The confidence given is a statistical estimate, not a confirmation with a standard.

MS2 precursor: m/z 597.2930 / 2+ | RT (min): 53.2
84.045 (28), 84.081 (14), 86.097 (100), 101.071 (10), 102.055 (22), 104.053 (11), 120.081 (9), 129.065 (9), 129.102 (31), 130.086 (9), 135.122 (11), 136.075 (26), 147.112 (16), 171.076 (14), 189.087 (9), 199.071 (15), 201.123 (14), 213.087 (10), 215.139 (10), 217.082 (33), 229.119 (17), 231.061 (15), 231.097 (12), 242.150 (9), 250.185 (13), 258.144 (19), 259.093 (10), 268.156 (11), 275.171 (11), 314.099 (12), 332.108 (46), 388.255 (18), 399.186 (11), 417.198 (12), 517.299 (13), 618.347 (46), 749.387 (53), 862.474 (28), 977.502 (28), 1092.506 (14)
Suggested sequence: TN[Deamidated]DLMTELQK 90%
Mods: deamidation on N2 | Calculated mass: 1192.5646 Da | Precursor mass error: +5.8 ppm | Explained intensity: 83% | Bond coverage: 9 of 9 | Protein: Cullin-associated NEDD8-dissociated protein 1 (CAND1, Q86VP6) | Protein positions: 27-36 | Measured neutral mass: 1192.571 Da | Stretches of unproven order: none
Ion assignments: 84.045 Imm-E-H2O | 84.081 Imm-K-NH3 | 86.097 Imm-L/I | 101.071 Imm-Q | 102.055 Imm-E | 104.053 Imm-M | 129.102 y1-H2O | 130.086 y1-NH3 | 147.112 y1 | 189.087 a2 | 199.071 b2-H2O | 201.123 internal DL-CO | 213.087 internal TE-H2O | 217.082 b2 | 229.119 internal DL | 231.061 internal N[Deamidated]D | 231.097 internal TE | 242.150 internal LQ | 258.144 y2-NH3 | 275.171 y2 | 314.099 b3-H2O | 332.108 b3 | 388.255 y3 | 517.299 y4 | 618.347 y5 | 749.387 y6 | 862.474 y7 | 977.502 y8 | 1092.506 y9

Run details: Organism(s): Homo sapiens. Fragment ions were generated by HCD.